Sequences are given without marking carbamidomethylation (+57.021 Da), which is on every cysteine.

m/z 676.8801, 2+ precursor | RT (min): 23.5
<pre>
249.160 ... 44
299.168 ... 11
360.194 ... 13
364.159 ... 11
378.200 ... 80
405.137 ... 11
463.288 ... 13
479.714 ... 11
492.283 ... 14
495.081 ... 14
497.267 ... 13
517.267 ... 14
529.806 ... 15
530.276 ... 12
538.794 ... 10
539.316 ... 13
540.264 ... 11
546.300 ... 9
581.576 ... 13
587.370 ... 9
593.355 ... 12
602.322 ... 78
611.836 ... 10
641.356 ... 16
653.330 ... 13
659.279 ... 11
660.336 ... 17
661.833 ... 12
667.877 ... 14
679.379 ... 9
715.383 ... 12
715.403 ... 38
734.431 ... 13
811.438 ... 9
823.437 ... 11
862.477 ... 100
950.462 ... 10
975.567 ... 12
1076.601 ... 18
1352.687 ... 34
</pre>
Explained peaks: y5 = 602.322, y6 = 715.403, y7 = 862.477, y8 = 975.567, y9 = 1076.601, b3 = 378.200, y9-18^2+ = 529.806, b3-18 = 360.194, a2 = 249.160, parent-18^2+ = 667.877, internal INA = 299.168
Proposed peptide: IYTLFINALER, 0.99
Modified residues: none | Bonds covered: 5 of 10 | Observed mass: 1351.746 Da

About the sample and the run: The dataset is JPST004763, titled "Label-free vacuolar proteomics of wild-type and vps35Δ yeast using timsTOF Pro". Sample: Saccharomyces cerevisiae. The proteins had been digested by trypsin. Tandem mass spectra were obtained on timsTOF Pro.